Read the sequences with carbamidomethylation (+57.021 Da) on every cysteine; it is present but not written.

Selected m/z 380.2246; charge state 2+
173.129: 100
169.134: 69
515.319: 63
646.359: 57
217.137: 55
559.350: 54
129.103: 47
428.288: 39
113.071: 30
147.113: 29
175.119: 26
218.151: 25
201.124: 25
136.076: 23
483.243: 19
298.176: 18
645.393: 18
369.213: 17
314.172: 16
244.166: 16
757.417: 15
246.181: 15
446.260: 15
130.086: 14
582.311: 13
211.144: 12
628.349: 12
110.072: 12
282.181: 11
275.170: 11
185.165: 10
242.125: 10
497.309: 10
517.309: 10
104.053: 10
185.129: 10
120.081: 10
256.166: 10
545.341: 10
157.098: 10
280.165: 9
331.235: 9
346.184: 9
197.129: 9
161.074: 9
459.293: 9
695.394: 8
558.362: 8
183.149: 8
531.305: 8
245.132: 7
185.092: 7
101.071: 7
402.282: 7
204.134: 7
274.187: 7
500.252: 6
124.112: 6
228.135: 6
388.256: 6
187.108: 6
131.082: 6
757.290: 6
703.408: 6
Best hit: IMSPLAK (very strong)
Precursor error: -1.8 ppm
Cleavages seen: 6 of 6
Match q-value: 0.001
From protein: Lysine--tRNA ligase (Tb08.29O9.340, Q580G3)
Location: 455-461
Assignments: imm M at 104.05 | y1-H2O at 129.10 | y1-NH3 at 130.09 | y1 at 147.11 | y2-NH3 at 201.12 | a2 at 217.14 | y2 at 218.15 | b2 at 245.13 | int. SPL-H2O at 280.17 | int. PLA at 282.18 | int. SPL at 298.18 | y3 at 331.24 | int. SPLA at 369.21 | y4 at 428.29 | y5-H2O at 497.31 | y5 at 515.32 | y6-H2O at 628.35 | y6 at 646.36

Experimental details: Organism(s): Trypanosoma brucei. Experimental condition: material: cells; time: bloodstream form. Proteins were cut into peptides with trypsin. Instrument = Q Exactive. Peaks come from MaxQuant's processed lists, in which most multiply charged fragments are given as 1+.